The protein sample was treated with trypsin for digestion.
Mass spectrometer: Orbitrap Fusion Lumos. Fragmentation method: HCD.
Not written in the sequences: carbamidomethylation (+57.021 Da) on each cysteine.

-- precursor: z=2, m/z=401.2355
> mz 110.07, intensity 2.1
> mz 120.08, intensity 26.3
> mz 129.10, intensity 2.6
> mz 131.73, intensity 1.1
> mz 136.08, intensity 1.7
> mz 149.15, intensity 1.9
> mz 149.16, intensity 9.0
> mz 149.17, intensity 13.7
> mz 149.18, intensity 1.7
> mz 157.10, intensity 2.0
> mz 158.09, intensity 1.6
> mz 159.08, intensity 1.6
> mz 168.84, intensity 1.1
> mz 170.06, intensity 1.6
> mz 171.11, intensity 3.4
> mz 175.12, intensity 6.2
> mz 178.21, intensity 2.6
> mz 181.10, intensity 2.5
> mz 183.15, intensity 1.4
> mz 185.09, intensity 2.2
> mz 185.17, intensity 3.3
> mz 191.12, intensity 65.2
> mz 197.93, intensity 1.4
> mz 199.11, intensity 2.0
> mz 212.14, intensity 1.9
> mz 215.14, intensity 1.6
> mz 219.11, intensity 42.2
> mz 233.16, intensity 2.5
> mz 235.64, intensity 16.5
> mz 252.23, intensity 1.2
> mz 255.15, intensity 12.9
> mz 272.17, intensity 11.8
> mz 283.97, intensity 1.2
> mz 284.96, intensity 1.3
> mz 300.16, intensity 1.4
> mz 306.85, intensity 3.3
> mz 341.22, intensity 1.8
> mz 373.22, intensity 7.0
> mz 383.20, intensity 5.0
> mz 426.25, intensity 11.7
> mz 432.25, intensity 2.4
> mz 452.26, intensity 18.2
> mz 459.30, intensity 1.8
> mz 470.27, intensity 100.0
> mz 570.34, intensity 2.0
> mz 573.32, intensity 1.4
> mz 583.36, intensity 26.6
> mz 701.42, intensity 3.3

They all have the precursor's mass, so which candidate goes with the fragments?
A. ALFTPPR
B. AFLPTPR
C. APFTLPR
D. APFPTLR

Option B. Count of matched b and y ions: 4 for A, 7 for B, 2 for C and 1 for D.

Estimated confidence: 99%
Interpreted peaks: 120.08 = imm(F); 158.09 = y1-NH3; 171.11 = int. PT-CO; 175.12 = y1; 181.10 = int. PT-H2O; 191.12 = a2; 199.11 = int. PT; 219.11 = b2; 235.64 = y4++; 255.15 = y2-NH3; 272.17 = y2; 373.22 = y3; 452.26 = y4-H2O; 470.27 = y4; 583.36 = y5